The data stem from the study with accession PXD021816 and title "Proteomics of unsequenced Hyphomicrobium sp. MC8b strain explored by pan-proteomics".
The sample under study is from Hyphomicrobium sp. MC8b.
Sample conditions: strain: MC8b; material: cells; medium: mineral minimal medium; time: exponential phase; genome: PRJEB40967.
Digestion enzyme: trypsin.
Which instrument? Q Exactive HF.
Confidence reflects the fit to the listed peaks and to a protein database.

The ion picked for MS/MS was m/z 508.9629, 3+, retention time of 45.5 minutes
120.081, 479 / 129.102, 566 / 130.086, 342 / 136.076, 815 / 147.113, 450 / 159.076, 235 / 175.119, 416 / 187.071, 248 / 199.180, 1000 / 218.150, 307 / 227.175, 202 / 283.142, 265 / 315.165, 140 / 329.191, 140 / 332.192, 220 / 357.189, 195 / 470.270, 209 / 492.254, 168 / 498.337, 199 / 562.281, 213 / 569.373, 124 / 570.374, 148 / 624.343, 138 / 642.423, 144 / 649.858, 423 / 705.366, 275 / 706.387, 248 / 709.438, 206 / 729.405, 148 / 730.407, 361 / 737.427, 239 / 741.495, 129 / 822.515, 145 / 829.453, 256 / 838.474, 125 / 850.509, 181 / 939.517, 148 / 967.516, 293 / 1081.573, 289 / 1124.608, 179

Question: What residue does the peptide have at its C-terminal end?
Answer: Lysine, written K.

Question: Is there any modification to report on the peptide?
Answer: Nope.

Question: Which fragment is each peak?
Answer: y1 +K 147.11, y2 +A 218.15, y3 +N 332.19, y5 +TE 562.28, y12^2 649.86, y13^2 +L 706.39, b2 +IL 227.18, b8 850.51, y1-18 129.10, y1-17 130.09, y3-17 315.17, a2 199.18, a8 822.52, int. AER 357.19, int. LAER 470.27

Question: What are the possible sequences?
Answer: ILAERLPGITENAK
Est. probability: 0.99